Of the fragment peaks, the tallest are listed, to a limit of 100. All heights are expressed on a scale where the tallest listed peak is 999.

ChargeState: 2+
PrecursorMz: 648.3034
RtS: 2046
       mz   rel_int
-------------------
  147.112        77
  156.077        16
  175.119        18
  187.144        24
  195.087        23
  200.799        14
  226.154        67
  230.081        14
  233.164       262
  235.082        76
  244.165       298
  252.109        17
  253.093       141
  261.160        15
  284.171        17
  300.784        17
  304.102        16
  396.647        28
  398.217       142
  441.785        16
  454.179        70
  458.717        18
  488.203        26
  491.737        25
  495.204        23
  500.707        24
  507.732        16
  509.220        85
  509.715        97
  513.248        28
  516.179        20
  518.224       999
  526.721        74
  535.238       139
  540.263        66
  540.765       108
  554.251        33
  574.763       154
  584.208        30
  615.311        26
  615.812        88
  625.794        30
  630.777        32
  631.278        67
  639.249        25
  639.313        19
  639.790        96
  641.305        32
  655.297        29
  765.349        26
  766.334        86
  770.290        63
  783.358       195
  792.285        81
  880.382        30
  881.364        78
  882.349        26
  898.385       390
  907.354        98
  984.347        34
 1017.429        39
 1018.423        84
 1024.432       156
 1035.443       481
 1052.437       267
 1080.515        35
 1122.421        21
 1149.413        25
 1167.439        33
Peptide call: none found
Neutral mass: 1294.592 Da

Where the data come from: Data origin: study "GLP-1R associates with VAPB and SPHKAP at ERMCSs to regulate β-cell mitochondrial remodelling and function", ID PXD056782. This one is from Rattus norvegicus. The proteins underwent trypsin digestion. Spectra from Q Exactive, fragmentation method HCD.